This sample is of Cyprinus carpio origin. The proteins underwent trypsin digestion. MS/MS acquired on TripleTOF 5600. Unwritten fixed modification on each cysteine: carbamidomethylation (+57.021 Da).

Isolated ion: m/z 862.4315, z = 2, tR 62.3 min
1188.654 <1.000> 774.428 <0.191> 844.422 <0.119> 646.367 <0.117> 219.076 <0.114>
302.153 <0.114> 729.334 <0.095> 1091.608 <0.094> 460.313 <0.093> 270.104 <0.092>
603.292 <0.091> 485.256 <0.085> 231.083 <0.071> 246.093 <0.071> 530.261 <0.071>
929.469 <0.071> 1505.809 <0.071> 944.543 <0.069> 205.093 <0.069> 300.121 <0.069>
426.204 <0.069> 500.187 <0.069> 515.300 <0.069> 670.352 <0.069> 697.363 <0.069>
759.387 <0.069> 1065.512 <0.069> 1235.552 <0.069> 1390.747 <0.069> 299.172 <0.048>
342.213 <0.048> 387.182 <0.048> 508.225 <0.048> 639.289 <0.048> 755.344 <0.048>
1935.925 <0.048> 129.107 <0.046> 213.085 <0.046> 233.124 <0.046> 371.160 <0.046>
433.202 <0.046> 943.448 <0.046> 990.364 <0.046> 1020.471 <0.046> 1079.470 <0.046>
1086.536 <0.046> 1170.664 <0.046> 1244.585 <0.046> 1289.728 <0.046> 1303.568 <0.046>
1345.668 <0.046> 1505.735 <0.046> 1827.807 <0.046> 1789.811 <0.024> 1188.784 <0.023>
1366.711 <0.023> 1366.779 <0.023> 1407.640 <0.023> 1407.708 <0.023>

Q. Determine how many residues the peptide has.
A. Its length is 16 residues.

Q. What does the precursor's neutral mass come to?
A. Evaluating 2 × (m/z − 1.00728) gives 1722.848 Da.

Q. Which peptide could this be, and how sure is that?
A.
* M(ox)ADTTPFGIQADVTLK (confidence 0.99)

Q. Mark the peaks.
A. b2 (219.076), internal-GIQ (299.172), y4 (460.313), y6 (646.367), y7 (774.428), y9 (944.543), y10 (1091.608), y11-H2O (1170.664), y11 (1188.654), y12 (1289.728), y13 (1390.747), y14 (1505.809)

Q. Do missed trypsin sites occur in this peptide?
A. Missed cleavages: none.

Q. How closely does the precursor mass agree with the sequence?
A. Using the theoretical m/z of 862.4322, one obtains an error of -0.8 ppm.

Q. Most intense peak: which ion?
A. m/z 1188.654 represents y11, namely the last 11 residues (PFGIQADVTLK), charge 1+.

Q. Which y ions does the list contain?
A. y4, y6, y7, y9, y10, y11, y12, y13 and y14.